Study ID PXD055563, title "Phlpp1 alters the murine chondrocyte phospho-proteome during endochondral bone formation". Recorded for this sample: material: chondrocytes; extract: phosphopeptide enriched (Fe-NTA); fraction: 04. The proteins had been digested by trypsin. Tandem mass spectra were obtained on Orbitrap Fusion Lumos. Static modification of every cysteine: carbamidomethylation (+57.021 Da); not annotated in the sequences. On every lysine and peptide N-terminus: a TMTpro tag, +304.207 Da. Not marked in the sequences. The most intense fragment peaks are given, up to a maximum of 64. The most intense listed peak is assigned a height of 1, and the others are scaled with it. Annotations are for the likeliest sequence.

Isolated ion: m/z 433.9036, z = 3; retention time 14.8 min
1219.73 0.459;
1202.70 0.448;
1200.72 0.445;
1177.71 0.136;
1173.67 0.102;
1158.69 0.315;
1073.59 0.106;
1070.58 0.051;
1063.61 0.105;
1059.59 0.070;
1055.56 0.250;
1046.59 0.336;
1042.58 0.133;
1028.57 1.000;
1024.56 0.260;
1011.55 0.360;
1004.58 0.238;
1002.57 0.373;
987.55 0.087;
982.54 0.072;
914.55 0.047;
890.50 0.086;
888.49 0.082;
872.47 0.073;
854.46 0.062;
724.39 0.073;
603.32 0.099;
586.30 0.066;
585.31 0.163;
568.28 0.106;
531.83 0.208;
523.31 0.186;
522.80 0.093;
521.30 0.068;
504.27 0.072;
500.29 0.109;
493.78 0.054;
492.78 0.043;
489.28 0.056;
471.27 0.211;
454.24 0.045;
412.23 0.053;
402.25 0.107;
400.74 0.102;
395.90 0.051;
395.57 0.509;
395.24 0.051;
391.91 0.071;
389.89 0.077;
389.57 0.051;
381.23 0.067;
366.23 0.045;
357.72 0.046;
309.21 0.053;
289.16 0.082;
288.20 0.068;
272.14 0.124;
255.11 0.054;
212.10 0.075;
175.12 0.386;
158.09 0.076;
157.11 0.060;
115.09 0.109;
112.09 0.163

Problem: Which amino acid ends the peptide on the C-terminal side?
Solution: Arginine, R.

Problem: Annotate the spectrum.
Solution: imm(R-NH3) = 112.09, y1-H2O = 157.11, y1-NH3 = 158.09, y1 = 175.12, y2-NH3 = 272.14, y2 = 289.16, b2 2+ = 309.21, b3-NH3 2+ = 357.72, b3 2+ = 366.23, b4-H3PO4 2+ = 400.74, y3 = 402.25, y4-H3PO4 = 471.27, y5-H3PO4 = 585.31, b5 = 1011.55

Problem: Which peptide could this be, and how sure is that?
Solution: RRNS[Phospho]INR
Est. probability: 0.99

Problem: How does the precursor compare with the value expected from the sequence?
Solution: Error in ppm: -0.3 (calculated m/z 433.9037).